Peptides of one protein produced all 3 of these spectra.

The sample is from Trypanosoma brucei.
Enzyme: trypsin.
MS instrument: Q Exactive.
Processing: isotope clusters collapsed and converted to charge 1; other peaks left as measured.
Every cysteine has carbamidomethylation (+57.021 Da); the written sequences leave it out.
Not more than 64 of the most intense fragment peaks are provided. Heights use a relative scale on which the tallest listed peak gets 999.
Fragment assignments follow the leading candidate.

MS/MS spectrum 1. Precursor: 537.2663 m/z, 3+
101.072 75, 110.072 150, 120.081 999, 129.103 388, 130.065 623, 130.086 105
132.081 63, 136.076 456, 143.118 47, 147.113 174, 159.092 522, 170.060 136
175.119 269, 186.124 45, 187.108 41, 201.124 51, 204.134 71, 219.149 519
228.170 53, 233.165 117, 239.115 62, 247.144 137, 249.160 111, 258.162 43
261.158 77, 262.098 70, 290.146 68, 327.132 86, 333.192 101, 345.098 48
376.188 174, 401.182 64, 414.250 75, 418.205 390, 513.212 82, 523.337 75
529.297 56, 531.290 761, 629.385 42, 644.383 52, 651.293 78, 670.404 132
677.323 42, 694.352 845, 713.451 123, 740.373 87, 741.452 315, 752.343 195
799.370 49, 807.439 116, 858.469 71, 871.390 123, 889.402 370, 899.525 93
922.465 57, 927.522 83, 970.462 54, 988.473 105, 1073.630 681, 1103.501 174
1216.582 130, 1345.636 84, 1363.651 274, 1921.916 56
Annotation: y1 +K (147.113) | y2 +G (204.134) | y7 (651.293) | y8 +T (752.343) | y9 +H (889.402) | y10 +V (988.473) | y11 +D (1103.501) | y12 +L (1216.582) | y13 +F (1363.651) | b2 +FV (247.144) | y1-H2O (129.103) | y1-NH3 (130.086) | y2-H2O (186.124) | y2-NH3 (187.108) | y9-H2O (871.390) | y10-H2O (970.462) | y13-H2O (1345.636) | a2 (219.149) | int(FLD) (376.188) | imm H (110.072) | imm F (120.081)
Rank 1: FVFLDVHTDSGSTGK, almost certain

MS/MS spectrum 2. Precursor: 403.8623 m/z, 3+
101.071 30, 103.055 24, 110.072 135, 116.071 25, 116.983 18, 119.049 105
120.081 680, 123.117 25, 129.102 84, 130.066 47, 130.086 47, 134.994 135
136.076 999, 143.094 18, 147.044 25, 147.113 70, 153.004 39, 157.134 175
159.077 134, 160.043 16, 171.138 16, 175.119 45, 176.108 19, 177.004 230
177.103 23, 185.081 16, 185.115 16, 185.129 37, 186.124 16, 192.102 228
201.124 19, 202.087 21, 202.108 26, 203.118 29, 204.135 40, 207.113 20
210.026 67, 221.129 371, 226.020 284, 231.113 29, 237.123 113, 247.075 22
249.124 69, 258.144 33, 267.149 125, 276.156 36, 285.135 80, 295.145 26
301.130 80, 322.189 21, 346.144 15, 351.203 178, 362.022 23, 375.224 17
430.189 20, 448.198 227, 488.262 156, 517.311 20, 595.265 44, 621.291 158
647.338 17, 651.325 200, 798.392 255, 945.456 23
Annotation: y1 +K (147.113) | y2 +G (204.135) | y3 +F (351.203) | y3²⁺ (176.108) | y4 +H (488.262) | y5 +Y (651.325) | y6 +F (798.392) | y7 +F (945.456) | b6²⁺ (430.189) | y1-H2O (129.102) | y1-NH3 (130.086) | y2-H2O (186.124) | a2 (237.123) | int(TF-CO) (221.129) | int(TF-H2O) (231.113) | int(TF) (249.124) | int(FF-CO) (267.149) | int(HF) (285.135) | int(FF) (295.145) | int(YH) (301.130) | int(FYH) (448.198) | int(FFYH) (595.265) | imm H (110.072) | imm F (120.081) | imm Y (136.076)
Rank 1: YTFFYHFGK, almost certain

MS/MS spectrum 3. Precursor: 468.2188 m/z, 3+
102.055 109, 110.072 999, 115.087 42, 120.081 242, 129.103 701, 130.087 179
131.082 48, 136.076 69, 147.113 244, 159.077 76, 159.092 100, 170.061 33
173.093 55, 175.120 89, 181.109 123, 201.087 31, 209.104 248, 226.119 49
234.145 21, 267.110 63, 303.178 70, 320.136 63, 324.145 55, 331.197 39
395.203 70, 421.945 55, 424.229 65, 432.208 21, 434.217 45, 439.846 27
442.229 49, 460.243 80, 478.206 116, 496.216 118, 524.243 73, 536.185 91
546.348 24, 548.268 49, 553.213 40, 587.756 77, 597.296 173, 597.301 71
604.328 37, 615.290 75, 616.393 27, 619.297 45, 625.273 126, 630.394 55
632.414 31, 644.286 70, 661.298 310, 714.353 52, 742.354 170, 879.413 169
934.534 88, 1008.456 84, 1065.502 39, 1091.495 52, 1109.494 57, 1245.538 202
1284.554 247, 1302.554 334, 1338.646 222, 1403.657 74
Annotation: y1 +K (147.113) | y4 +ETM[Oxidation] (524.243) | y5 +H (661.298) | y9 (1065.502) | b2 +HA (209.104) | b5 +EGT (496.216) | b7 +FV (742.354) | b8 +H (879.413) | b9 +E (1008.456) | b10 +T (1109.494) | y1-H2O (129.103) | y1-NH3 (130.087) | y3-CH4SO (331.197) | y4-CH4SO (460.243) | y5-CH4SO (597.301) | b3-H2O (320.136) | b5-H2O (478.206) | b6-H2O (625.273) | b10-H2O (1091.495) | a2 (181.109) | int(GT-CO) (131.082) | int(GT) (159.077) | int(AE-CO) (173.093) | int(AE) (201.087) | int(HE) (267.110) | imm E (102.055) | imm H (110.072) | imm F (120.081)
Rank 1: HAEGTFVHETM[Oxidation]K, almost certain

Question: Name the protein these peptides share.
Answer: DUF2817 domain-containing protein (Tb06.26G9.1010, Q586Z8).

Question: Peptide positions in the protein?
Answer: YTFFYHFGK (199-207), FVFLDVHTDSGSTGK (261-275), HAEGTFVHETMK (353-364).

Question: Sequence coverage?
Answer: Together they cover 36 out of 399 residues (9%).